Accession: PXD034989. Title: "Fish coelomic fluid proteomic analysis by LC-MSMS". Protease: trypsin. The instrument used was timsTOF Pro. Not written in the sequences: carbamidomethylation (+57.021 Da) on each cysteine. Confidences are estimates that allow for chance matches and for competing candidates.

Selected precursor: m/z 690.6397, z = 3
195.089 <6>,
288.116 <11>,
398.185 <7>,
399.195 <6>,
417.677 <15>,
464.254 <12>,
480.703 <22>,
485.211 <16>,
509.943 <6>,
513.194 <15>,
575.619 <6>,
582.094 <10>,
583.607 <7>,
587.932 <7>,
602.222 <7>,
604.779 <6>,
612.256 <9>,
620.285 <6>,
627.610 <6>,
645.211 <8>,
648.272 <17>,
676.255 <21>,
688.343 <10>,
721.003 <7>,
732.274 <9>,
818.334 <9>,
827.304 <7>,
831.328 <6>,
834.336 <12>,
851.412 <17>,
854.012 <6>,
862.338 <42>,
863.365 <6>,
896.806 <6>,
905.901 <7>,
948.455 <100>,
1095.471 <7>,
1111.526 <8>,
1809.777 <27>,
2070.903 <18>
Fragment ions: 464.254 -> y4 | 688.343 -> y6 +SH | 851.412 -> y7 +Y | 948.455 -> y8 +P | 1111.526 -> y9 +Y | 604.779 -> y10++ +P | 1809.777 -> y14 | 398.185 -> b3 +YPH | 676.255 -> b5 +MM[Oxidation] | 862.338 -> b6 +W | 612.256 -> b5-CH4SO | 485.211 -> internal-PYSH | 513.194 -> internal-PHMM[Oxidation] | 602.222 -> internal-HMM[Oxidation]W
Suggested sequence: YPHMM[Oxidation]WPYPYSHYPGK [50%]; alternatively YPHM[Oxidation]MWPYPYSHYPGK [50%]
The doubt is over which residue is modified.
Measured neutral mass: 2068.897 Da